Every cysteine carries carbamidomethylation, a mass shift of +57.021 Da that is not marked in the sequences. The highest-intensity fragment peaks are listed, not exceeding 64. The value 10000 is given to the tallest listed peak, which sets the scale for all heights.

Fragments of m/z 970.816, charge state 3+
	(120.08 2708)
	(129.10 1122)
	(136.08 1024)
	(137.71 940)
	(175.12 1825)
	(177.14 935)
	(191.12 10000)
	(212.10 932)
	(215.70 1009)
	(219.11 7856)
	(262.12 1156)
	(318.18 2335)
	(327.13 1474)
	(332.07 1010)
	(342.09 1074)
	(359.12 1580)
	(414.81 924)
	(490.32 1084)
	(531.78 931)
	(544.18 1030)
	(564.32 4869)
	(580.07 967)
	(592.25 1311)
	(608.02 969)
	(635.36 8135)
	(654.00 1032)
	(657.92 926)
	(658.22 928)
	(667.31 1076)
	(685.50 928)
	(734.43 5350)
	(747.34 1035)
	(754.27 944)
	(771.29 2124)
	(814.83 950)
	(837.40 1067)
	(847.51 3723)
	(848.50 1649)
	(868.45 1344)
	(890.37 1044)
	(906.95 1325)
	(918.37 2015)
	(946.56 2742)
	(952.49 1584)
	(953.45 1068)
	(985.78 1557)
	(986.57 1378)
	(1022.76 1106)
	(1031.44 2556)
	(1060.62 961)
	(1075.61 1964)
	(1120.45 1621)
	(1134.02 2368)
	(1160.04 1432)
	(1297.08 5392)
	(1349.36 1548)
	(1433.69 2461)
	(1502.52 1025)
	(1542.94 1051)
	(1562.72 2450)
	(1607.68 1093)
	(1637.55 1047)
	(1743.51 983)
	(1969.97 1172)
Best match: AFVPNDGCLNFIEENDEVLVAGFGRK, probability 90%
Bond coverage: 6 of 25; Taxon: Homo sapiens
Matched peaks: F immonium 120.08, y1-H2O 129.10, a2 191.12, internal PN 212.10, b2 219.11, internal NF 262.12, b3 318.18, internal PND 327.13, internal END 359.12, internal PNDGC 544.18, y5 564.32, y6 635.36, y7 734.43, y8 847.51

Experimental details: This one is from Homo sapiens. Experimental condition: clinical group: histologically normal; time: fetal; material: liver; extract: basic reversed-phase peptide fractionation; method: basic reversed-phase fractionation, LTQ Orbitrap Elite; fraction: 31. Ions fragmented via HCD.